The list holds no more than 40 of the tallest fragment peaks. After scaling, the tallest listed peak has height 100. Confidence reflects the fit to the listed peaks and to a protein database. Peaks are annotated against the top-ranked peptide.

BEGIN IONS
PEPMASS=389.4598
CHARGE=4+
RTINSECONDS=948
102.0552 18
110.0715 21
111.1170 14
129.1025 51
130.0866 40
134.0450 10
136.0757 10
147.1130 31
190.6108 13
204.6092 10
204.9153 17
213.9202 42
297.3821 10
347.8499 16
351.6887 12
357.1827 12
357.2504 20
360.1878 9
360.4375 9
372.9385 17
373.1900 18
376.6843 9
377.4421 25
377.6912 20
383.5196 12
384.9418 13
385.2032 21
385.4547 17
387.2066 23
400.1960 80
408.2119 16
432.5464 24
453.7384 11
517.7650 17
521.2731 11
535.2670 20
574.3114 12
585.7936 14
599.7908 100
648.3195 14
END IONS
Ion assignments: y1 147.1130, y3 357.2504, y8 2+ 517.7650, y9 2+ 574.3114, b3 408.2119, b3 2+ 204.6092, b7 2+ 453.7384, b8 2+ 535.2670, b8 3+ 357.1827, b9 2+ 599.7908, b9 3+ 400.1960, b10 2+ 648.3195, b10 3+ 432.5464, y1-H2O 129.1025, y1-NH3 130.0866, p-NH3 4+ 385.2032, Imm-E 102.0552, Imm-H 110.0715, Imm-Y 136.0757, p-NH3 4+ isotope 385.4547
Likeliest peptide: NRHIDRNYEPLK
Confidence in the match: very high
Competing matches: none in contention
PTMs: none; Molecular formula: C67H107N23O20; Explained intensity: 64%; Stretches of unproven order: N1-H3, D5-N7

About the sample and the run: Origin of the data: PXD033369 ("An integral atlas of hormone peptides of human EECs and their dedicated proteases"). Sample species: Homo sapiens. Human ileum-derived organoids with doxycycline-inducible NEUROG3 were differentiated into enteroendocrine cells to study prohormone processing. CRISPR-Cas9 knockouts of hormone-processing proteases (PCSK1, PCSK2, PCSK1/PCSK2, CPE, CPB1 and others) were compared with parental and wild-type sibling clones by peptidomics of intracellular lysates and stimulated secretomes, in technical triplicates. Experimental condition: genotype: wild type. The peptides were measured without protease digestion. MS used: Orbitrap Exploris 480.